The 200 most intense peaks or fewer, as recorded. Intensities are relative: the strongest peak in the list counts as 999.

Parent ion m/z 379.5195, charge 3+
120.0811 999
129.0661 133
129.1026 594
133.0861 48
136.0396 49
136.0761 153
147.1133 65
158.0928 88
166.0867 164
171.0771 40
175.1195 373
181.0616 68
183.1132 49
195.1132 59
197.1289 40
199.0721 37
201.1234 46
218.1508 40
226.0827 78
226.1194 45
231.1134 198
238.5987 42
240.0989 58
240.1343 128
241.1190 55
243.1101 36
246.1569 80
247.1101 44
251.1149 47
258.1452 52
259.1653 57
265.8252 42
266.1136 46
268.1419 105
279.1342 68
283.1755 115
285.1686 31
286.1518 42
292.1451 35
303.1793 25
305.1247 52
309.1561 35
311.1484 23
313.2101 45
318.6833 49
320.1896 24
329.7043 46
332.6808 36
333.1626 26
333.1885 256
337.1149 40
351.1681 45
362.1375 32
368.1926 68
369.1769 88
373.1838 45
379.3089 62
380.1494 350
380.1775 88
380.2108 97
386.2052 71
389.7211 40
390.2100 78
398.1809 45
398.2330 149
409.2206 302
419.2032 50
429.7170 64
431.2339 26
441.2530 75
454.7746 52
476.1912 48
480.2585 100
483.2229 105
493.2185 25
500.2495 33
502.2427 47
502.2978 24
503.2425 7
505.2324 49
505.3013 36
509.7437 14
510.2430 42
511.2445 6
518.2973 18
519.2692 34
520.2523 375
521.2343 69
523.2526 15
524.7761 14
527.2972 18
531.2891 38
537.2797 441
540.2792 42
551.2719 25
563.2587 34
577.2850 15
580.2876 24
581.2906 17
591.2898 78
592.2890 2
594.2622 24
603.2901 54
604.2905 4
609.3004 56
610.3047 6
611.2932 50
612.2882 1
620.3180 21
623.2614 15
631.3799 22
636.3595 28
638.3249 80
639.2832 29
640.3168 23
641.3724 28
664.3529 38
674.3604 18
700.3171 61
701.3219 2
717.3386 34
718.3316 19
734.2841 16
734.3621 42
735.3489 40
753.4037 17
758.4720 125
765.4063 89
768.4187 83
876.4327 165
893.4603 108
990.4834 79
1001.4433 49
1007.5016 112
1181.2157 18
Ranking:
- ENQREFSAR: 99%
Modified residues: none
Calculated mass: 1135.5370 Da
Mass error: -0.3 ppm
Intensity explained: 30%
Backbone bonds with an ion: 8 of 8
From protein: Plexin-B2 (PLXNB2, O15031)
Precursor neutral mass: 1135.537 Da
Residues whose order the peaks leave open: none
Identified fragments: 120.0811: imm(F) | 158.0928: y1-NH3 | 175.1195: y1 | 226.0827: b2-H2O | 246.1569: y2 | 333.1885: y3 | 480.2585: y4 | 510.2430: b4-H2O | 511.2445: b4-H2O isotope | 520.2523: int. REFS | 591.2898: y5-H2O | 592.2890: y5-H2O isotope | 609.3004: y5 | 610.3047: y5 isotope | 639.2832: b5-H2O | 765.4063: y6 | 876.4327: y7-NH3 | 893.4603: y7 | 990.4834: y8-NH3 | 1007.5016: y8

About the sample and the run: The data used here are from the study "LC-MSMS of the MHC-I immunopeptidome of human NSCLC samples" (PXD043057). The sample derives from Homo sapiens. Sample details: material: lung tumor tissue; clinical group: non-small cell lung carcinoma; extract: MHC class I immunoprecipitation (W6/32), eluted peptides. No protease was used to prepare these peptides. Measurements were performed with orbitrap as the instrument.